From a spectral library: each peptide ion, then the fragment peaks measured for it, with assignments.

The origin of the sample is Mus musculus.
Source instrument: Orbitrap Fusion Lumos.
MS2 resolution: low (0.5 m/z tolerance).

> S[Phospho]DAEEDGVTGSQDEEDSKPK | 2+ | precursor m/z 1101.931
[
244.2  999 = y2
256.1  818 = b3-H3PO4
129.2  518 = y1-H2O
1320.7  510 = y12
385.2  499 = b4-H3PO4
459.4  481 = y4
1219.6  475 = y11
357.1  436
686.3  429 = b7-H3PO4
330.1  405
136.2  382
354.0  360 = b3
216.2  333
356.1  325
704.4  310
339.0  300
668.4  288
228.2  261
832.5  259 = y7
947.5  250 = y8
629.2  247 = b6-H3PO4
1220.6  243 = y11 isotope
226.2  242 = y2-H2O
1321.7  241 = y12 isotope
238.2  228
331.2  224
687.1  222 = b7-H3PO4 isotope
489.2  221
484.2  209
814.3  208
413.1  206
283.1  206 = b2
245.1  205
185.2  205 = b2-H3PO4
574.2  205 = y5
372.3  205 = y3
845.3  194
862.4  192
341.0  191
259.1  190
1303.6  184 = y12-NH3
201.1  183
375.2  183
355.1  180
374.2  180
589.3  176
246.1  170
250.1  166
514.2  166 = b5-H3PO4
340.2  163
556.1  157
486.3  153
542.1  151
227.2  150
147.1  150 = y1
657.1  150
1001.7  149
592.8  149
466.2  148
328.1  148
524.1  146
517.1  146
462.2  145
268.1  145
]
Conf.: firm, 99%

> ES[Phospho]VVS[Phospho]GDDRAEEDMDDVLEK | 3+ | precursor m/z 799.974
[
136.0  999
252.1  485
710.4  324
903.6  294
686.4  288
428.1  276
129.1  246 = y1-H2O
514.3  244
546.3  237
547.2  236
147.1  234 = y1
199.2  233
638.4  219
711.3  208
175.1  198
258.1  196 = y2-H2O
1091.6  181
276.1  176 = y2
130.1  174
702.4  170
272.1  169
288.2  167
508.1  163
953.5  159
389.2  157 = y3
215.1  157
169.1  154
227.2  150
259.1  150
293.1  147
917.6  146
185.1  145
515.4  145
213.1  139
348.2  139
952.9  129 = y16++ or y17-H3PO4++
312.2  127
1092.5  125
201.1  123
280.1  122
298.2  122
954.3  122
243.2  121
709.4  118
718.4  118 = y6
261.1  116
187.1  114
904.5  113
413.3  111
240.1  111
355.3  110
825.4  109
783.3  108
330.1  107
425.2  106
229.1  105
940.6  104
297.2  100 = b2
782.5  98
167.0  98
410.1  97
270.2  96
244.1  95
506.3  94
]
Conf.: firm, 99%